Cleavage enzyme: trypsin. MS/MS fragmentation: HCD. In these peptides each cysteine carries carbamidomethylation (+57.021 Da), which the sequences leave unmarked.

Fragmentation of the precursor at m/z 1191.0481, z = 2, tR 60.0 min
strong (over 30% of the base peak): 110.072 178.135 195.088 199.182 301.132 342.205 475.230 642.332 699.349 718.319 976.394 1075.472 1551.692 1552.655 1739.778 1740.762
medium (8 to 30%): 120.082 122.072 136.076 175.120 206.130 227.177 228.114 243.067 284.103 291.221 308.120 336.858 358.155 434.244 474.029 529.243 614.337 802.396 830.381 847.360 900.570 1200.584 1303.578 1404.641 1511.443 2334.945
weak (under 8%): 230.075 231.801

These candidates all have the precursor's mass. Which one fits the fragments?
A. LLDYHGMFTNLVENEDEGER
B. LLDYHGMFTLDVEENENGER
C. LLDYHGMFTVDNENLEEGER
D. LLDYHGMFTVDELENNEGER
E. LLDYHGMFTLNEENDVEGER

B, sequence LLDYHGMFTLDVEENENGER.

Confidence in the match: confident
Fragment annotation:
* 110.072 = imm. H
* 120.082 = imm. F
* 136.076 = imm. Y
* 175.120 = y1
* 195.088 = internal-HG
* 199.182 = a2
* 227.177 = b2
* 301.132 = internal-YH
* 342.205 = b3
* 358.155 = internal-YHG
* 475.230 = y4
* 529.243 = internal-LDYH
* 614.337 = a5
* 642.332 = b5
* 699.349 = b6
* 718.319 = y6
* 802.396 = a7
* 830.381 = b7
* 847.360 = y7
* 976.394 = y8
* 1075.472 = y9
* 1303.578 = y11
* 1404.641 = y12
* 1551.692 = y13
* 1739.778 = y15